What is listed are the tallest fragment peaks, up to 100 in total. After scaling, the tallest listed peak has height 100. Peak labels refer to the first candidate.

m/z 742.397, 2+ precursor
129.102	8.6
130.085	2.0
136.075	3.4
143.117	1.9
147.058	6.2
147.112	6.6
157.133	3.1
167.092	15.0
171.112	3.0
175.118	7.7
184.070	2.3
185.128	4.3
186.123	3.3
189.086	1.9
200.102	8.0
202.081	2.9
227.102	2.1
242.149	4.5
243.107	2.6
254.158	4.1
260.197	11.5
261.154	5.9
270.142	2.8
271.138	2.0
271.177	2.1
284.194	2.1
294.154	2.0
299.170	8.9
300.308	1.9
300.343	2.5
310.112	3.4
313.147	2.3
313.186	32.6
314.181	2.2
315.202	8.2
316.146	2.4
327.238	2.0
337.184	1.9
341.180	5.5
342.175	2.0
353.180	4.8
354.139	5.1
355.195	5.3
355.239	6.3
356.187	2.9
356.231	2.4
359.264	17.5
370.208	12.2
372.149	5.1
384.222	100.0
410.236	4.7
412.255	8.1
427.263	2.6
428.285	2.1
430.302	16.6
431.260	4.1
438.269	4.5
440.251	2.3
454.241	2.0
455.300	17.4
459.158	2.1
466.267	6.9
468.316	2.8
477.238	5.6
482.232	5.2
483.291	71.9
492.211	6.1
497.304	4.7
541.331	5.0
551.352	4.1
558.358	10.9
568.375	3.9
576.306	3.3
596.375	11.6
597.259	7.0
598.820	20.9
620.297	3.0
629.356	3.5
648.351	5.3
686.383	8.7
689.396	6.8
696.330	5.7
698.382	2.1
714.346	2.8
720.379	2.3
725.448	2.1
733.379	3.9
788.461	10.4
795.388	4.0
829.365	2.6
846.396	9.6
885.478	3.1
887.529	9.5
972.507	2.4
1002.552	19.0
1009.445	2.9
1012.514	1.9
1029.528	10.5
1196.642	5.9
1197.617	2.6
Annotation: 175.118 = y1, 189.086 = b2, 270.142 = b3-H2O, 454.241 = a4, 477.238 = y5, 482.232 = b4, 576.306 = y6, 597.259 = b5, 598.820 = y11^2+, 648.351 = y12^2+, 689.396 = y7, 696.330 = b6, 733.379 = prec-H2O^2+, 788.461 = y8, 795.388 = b7, 887.529 = y9, 1002.552 = y10, 1196.642 = y11
Best candidate: STVH(+57.02)DVVLVGGSTR (90%)
Share of listed intensity explained: 17%
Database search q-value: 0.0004
Neutral mass: 1482.779 Da

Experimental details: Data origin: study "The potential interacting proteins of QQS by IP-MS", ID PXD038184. The sample analysed here came from Arabidopsis thaliana. Experimental condition: material: anthers; time: flower stage 12-15; extract: immunoprecipitate. The peptides come from proteins digested with trypsin. Which instrument and fragmentation? LTQ and HCD.